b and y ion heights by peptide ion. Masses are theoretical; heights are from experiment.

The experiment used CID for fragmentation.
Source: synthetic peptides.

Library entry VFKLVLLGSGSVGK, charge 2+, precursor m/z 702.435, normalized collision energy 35
247.144/10 <b2>
375.239/20 <b3>
447.256/20 <y5>
488.323/80 <b4>
534.288/30 <y6>
579.366/999 <y12²⁺>
587.392/70 <b5>
591.310/180 <y7>
629.382/20 <b13²⁺>
652.900/30 <y13²⁺>
813.560/140 <b7>
817.478/120 <y9>
870.581/40 <b8>
916.546/130 <y10>
957.613/20 <b9>
1029.630/80 <y11>
1157.725/50 <y12>
1200.735/30 <b12>
1257.757/10 <b13>

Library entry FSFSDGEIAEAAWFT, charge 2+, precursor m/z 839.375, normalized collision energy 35
267.134/147 <y2>
382.176/21 <b3>
453.213/294 <y3>
469.208/32 <b4>
524.250/158 <y4>
584.235/105 <b5>
595.287/410 <y5>
641.257/32 <b6>
724.330/505 <y6>
770.299/473 <b7>
795.367/936 <y7>
883.383/746 <b8>
908.451/389 <y8>
954.420/505 <b9>
1037.494/32 <y9>
1083.463/767 <b10>
1094.515/53 <y10>
1154.500/368 <b11>
1209.542/63 <y11>
1225.537/999 <b12>
1296.574/84 <y12>
1411.616/694 <b13>

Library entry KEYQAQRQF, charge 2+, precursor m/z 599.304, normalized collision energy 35
258.145/94 <b2>
275.137/71 <b4²⁺>
289.656/35 <y4²⁺>
325.174/24 <y5²⁺>
374.685/35 <b6²⁺>
389.204/12 <y6²⁺>
421.208/118 <b3>
450.246/306 <y3>
452.735/212 <b7²⁺>
470.735/129 <y7²⁺>
516.765/611 <b8²⁺>
535.257/47 <y8²⁺>
549.267/188 <b4>
578.305/447 <y4>
620.304/71 <b5>
649.342/505 <y5>
748.362/94 <b6>
777.400/388 <y6>
904.464/235 <b7>
940.464/999 <y7>
1032.522/35 <b8>
1069.506/740 <y8>

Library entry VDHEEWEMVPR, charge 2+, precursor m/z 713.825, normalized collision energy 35
272.172/180 <y2>
352.162/80 <b3>
371.240/90 <y3>
463.188/30 <b7²⁺>
481.204/100 <b4>
502.281/170 <y4>
528.708/20 <b8²⁺>
606.777/999 <y9²⁺>
610.247/150 <b5>
626.769/10 <b10²⁺>
631.323/180 <y5>
664.290/160 <y10²⁺>
796.326/90 <b6>
817.403/270 <y6>
925.369/120 <b7>
946.445/340 <y7>
1056.409/130 <b8>
1075.488/240 <y8>
1155.478/270 <b9>
1212.547/20 <y9>
1252.530/20 <b10>

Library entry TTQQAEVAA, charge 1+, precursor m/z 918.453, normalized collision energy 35
459.220/20 <b4>
530.257/50 <b5>
588.299/20 <y6>
659.299/160 <b6>
716.357/40 <y7>
758.368/919 <b7>
829.405/999 <b8>

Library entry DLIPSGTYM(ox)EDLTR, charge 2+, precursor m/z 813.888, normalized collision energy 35
342.202/30 <b3>
643.290/999 <y11²⁺>
699.832/60 <y12²⁺>
1101.488/20 <y9>
1285.573/200 <y11>

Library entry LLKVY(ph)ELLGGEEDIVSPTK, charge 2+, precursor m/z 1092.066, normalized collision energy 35
345.213/60 <y3>
355.270/20 <b3>
432.245/170 <y4>
454.339/50 <b4>
531.314/50 <y5>
583.815/10 <b10²⁺>
644.398/90 <y6>
697.368/40 <b5>
712.857/50 <b12²⁺>
759.425/70 <y7>
770.371/30 <b13²⁺>
826.411/160 <b6>
865.400/10 <y15²⁺>
876.447/10 <b15²⁺>
888.467/110 <y8>
914.934/40 <y16²⁺>
919.963/40 <b16²⁺>
939.495/150 <b7>
968.489/10 <b17²⁺>
978.982/350 <y17²⁺>
1017.510/120 <y9>
1019.013/40 <b18²⁺>
1035.524/70 <y18²⁺>
1052.579/529 <b8>
1074.531/370 <y10>
1109.601/130 <b9>
1131.553/999 <y11>
1166.622/60 <b10>
1244.637/290 <y12>
1295.665/90 <b11>
1357.721/130 <y13>
1424.707/70 <b12>
1486.764/70 <y14>
1539.734/130 <b13>
1652.818/90 <b14>
1729.793/130 <y15>
1751.887/300 <b15>
1828.862/130 <y16>
1838.919/80 <b16>

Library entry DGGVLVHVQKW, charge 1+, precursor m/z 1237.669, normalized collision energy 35
442.230/20 <b5>
461.251/20 <y3>
541.298/50 <b6>
560.319/20 <y4>
678.357/549 <b7>
697.378/390 <y5>
777.425/959 <b8>
796.446/90 <y6>
905.484/649 <b9>
909.531/90 <y7>
1008.599/20 <y8>
1033.579/999 <b10>
1065.620/80 <y9>
1122.642/719 <y10>

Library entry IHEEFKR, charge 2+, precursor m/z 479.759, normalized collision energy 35
175.119/130 <y1>
251.150/460 <b2>
290.166/20 <y4²⁺>
303.214/20 <y2>
380.193/130 <b3>
423.217/999 <y6²⁺>
450.282/130 <y3>
509.235/50 <b4>
579.325/160 <y4>
656.304/60 <b5>
708.367/929 <y5>
784.399/70 <b6>
845.426/20 <y6>